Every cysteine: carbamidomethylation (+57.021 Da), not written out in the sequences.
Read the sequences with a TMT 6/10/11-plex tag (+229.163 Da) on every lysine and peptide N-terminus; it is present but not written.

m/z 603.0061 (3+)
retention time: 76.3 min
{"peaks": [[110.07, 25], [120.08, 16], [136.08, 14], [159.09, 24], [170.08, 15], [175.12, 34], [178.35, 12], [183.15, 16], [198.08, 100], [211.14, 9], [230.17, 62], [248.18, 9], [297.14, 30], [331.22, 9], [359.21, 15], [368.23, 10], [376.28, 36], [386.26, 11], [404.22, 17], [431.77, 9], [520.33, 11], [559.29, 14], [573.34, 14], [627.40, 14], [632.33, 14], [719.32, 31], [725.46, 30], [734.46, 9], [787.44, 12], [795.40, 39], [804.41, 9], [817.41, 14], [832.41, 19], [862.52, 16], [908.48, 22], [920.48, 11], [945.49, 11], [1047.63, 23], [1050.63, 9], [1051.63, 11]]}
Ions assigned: 175.12 is y1 +R, 725.46 is y7, 862.52 is y8 +H, 431.77 is y8++, 359.21 is b1 +E, 559.29 is b3 +AE, 719.32 is b4 +C, 832.41 is b5 +I, 945.49 is b6 +L, 368.23 is y3-NH3, 331.22 is a1, 804.41 is a5, 110.07 is imm. H, 230.17 is cleaved tag
Peptide: EAECILHGGLLPLR
Probability correct: 99%
Not ruled out: none
Mods: only the fixed ones | Theoretical neutral mass: 1806.0025 Da | Mass error: -3.3 ppm | Matched intensity: 36% | Bonds covered: 7 of 13 | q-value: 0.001 | Taxon: Mus musculus | Observed mass: 1805.996 Da

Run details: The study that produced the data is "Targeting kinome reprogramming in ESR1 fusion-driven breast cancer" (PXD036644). The study's record names Homo sapiens and Mus musculus. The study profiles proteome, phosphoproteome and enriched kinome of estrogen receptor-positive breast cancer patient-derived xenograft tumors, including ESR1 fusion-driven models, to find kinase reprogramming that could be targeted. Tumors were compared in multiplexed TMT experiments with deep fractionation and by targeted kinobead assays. Sample details: material: patient-derived xenograft tumor; clinical group: ER-positive breast cancer; fraction: 05. Proteolysis: trypsin. How were the spectra acquired? On LTQ Orbitrap, using HCD.